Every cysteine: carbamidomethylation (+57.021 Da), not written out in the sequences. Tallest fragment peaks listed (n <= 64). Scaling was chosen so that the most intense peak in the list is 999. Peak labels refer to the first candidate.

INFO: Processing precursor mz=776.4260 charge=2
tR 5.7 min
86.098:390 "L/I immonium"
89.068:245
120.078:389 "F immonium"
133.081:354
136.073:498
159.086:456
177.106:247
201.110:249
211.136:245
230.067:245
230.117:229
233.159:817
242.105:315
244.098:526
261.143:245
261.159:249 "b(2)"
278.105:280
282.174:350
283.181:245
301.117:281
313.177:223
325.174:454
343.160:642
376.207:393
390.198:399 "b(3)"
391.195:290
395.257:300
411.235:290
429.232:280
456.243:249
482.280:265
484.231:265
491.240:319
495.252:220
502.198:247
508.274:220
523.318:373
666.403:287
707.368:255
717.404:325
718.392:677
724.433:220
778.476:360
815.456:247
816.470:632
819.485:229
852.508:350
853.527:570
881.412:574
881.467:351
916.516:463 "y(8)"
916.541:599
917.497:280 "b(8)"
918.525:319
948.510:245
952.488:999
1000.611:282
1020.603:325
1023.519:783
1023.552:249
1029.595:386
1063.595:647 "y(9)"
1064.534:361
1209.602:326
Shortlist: {"LFEVFPLALM[Oxidation]VEK": "90%"}
Modifications: oxidation on M10
Elemental formula: C75H118N14O19S
Calculated mass: 1550.8418 Da
Mass error: -2.8 ppm
Intensity explained: 12%
Backbone bonds with an ion: 5 of 12
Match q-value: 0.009
Order not shown by the fragments: L1-F2, P6-A8, L9-K13

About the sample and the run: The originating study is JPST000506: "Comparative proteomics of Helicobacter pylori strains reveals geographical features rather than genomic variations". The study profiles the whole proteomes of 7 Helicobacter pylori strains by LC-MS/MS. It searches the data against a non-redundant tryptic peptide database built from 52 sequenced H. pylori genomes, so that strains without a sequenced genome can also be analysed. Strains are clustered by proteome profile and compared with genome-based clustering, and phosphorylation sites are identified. The sample: organism: Helicobacter pylori. Peptides were generated by digestion with trypsin.